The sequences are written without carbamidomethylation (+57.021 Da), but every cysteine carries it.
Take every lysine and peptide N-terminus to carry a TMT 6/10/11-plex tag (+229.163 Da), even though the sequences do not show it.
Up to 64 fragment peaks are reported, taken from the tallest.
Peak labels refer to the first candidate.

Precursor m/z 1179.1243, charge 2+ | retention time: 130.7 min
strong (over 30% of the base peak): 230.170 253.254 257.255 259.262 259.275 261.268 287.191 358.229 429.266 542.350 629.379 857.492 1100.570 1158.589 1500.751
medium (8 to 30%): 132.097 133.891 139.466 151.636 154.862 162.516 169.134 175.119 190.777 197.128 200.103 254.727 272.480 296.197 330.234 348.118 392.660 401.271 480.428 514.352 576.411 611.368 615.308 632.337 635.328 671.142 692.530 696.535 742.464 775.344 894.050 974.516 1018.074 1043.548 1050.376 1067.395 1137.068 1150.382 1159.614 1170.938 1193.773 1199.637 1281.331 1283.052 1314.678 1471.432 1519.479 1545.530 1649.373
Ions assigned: 175.119 = y1 +R, 632.337 = y6, 1158.589 = y11, 1314.678 = y13 +GV, 1500.751 = y15 +GE, 287.191 = b1 +G, 358.229 = b2 +A, 429.266 = b3 +A, 542.350 = b4 +L, 629.379 = b5 +S, 742.464 = b6 +L, 857.492 = b7 +D, 1043.548 = b9 +GE, 1100.570 = b10 +G, 1199.637 = b11 +V, 615.308 = y6-NH3, 775.344 = y7-NH3, 611.368 = b5-H2O, 330.234 = a2, 401.271 = a3, 514.352 = a4, 169.134 = VP-CO internal, 197.128 = VP internal, 296.197 = VPV internal, 230.170 = tag ion
Match: GAALSLDGEGVPVVACPSTATR
Confidence: 99%
Runners-up: none in contention
Molecular formula: C97[13C]4H170N27[15N]O34S
Monoisotopic mass: 2356.2260 Da
Precursor mass error: +3.4 ppm
Matched intensity: 52%
Backbone bonds with an ion: 12 of 21
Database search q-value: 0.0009
Order taken from the database: G8-E9, P12-C16, P17-T21

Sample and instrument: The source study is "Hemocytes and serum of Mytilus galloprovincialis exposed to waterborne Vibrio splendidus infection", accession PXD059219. Sampled organism(s): Mytilus galloprovincialis. Sample details: run type: fraction series; material: hemocytes; tmt mix: 5 control and 5 Vibrio splendidus infected pools; fraction: high pH fraction 4. Proteins were digested with trypsin. Source instrument: LTQ Orbitrap Elite.